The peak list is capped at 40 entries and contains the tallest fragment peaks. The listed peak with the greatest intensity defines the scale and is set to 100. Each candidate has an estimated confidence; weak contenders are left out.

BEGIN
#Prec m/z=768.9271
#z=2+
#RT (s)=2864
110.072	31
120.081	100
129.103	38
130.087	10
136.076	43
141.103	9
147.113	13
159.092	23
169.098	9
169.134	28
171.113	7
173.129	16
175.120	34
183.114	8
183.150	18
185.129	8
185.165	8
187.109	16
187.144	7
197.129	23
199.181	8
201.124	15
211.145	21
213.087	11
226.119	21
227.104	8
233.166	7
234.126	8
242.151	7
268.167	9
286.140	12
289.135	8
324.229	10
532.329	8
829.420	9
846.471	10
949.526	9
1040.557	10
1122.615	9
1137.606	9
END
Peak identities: 175.120: y1 | 532.329: y4 | 846.471: y6 | 1122.615: y8 | 829.420: y6-NH3 | 120.081: Imm-F | 136.076: Imm-Y | 159.092: Imm-W
Peptide call: AFPVYLWQPFLR (probable)
Modifications: none
Molecular formula: C79H109N17O15
Mass error: +7.0 ppm
Bond coverage: 4 of 11
Source protein: Niban apoptosis regulator 1 (H0VH41)
Organism: Cavia porcellus

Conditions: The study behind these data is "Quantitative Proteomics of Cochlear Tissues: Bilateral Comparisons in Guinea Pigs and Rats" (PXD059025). The study covers Rattus norvegicus and Cavia porcellus. The sample: run type: fraction series; material: cochlea (whole tissue); health: healthy; extract: SDS-PAGE in-gel trypsin digest; fraction: gel slice 4. The protease here was trypsin. Recorded with HCD fragmentation (instrument: Q Exactive).